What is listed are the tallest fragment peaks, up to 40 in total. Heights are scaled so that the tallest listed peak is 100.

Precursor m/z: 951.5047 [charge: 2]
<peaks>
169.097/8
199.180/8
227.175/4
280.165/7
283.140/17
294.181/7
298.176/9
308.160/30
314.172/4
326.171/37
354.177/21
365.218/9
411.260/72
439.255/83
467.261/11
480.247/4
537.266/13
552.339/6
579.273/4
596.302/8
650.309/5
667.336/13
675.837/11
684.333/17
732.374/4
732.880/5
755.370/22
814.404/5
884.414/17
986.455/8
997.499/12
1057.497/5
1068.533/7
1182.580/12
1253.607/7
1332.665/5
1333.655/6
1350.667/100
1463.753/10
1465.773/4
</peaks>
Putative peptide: (pyro)-QTIILPANALEAFGDAFK
Estimated confidence: secure
Modified residues: cyclisation to pyroglutamate on the N-terminus
Monoisotopic mass: 1900.9935 Da
Precursor mass error: +0.7 ppm
Bond coverage: 14 of 17
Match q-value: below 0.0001
From protein: SPFH domain/band 7 family protein (SPO2617, Q5LQ79)
Protein positions: 273-290
Stretches of unproven order: Q1-I3, F17-K18
Peaks accounted for:
294.181: y2
365.218: y3
480.247: y4
537.266: y5
684.333: y6
755.370: y7
884.414: y8
997.499: y9
1068.533: y10
1182.580: y11
1253.607: y12
1350.667: y13
675.837: y13^2+
1463.753: y14
732.374: y14^2+
326.171: b3
439.255: b4
552.339: b5
1332.665: y13-H2O
308.160: b3-H2O
298.176: a3
411.260: a4
169.097: internal-PA
199.180: internal-II-CO
227.175: internal-II
283.140: internal-PAN
314.172: internal-ALE
354.177: internal-PANA
467.261: internal-PANAL
596.302: internal-PANALE
732.880: y14^2+ isotope

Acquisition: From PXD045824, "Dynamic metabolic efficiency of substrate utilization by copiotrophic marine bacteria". Organisms in this study: Alteromonas macleodii and Ruegeria pomeroyi DSS-3. Conditions of this sample: strain: DSS-3; material: cells; medium: glucose + acetate. Proteins were proteolysed with trypsin. These spectra were measured on Orbitrap Fusion.